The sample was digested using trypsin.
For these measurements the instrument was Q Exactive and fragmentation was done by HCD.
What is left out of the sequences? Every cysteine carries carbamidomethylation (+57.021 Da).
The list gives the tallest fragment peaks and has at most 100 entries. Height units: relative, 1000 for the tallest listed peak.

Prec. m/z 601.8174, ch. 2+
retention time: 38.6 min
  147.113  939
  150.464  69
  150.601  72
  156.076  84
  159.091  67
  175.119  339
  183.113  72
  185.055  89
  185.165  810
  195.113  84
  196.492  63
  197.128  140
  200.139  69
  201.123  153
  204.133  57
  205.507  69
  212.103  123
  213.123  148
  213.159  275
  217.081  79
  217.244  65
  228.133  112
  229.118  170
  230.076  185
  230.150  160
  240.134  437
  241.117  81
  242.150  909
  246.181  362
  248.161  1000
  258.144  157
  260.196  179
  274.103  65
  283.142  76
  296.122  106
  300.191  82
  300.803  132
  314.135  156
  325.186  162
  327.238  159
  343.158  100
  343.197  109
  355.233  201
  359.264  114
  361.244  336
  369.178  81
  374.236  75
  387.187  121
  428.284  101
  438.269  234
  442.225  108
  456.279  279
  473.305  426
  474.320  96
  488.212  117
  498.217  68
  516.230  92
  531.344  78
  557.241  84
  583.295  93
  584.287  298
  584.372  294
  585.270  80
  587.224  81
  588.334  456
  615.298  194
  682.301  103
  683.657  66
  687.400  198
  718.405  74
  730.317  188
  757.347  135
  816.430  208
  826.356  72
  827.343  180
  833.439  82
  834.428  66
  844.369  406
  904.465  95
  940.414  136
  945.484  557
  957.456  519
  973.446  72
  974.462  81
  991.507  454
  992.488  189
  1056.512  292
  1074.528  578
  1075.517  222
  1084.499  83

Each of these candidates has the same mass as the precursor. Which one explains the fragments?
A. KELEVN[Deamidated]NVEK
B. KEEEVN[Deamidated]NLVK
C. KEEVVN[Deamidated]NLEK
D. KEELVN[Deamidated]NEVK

Chosen: B (KEEEVN[Deamidated]NLVK). Looking at matched b and y ions, we get 5 for A, 16 for B, 6 for C and 8 for D.

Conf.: 0.95
Interpreted peaks: 147.113 = y1; 230.150 = a2; 240.134 = b2-H2O; 241.117 = b2-NH3; 246.181 = y2; 258.144 = b2; 343.158 = int. N[Deamidated]NL; 359.264 = y3; 369.178 = b3-H2O; 387.187 = b3; 442.225 = int. VN[Deamidated]NL; 456.279 = y4-NH3; 473.305 = y4; 498.217 = b4-H2O; 516.230 = b4; 588.334 = y5; 615.298 = b5; 687.400 = y6; 730.317 = b6; 826.356 = b7-H2O; 827.343 = b7-NH3; 844.369 = b7; 940.414 = b8-NH3; 945.484 = y8; 957.456 = b8; 1056.512 = b9; 1074.528 = y9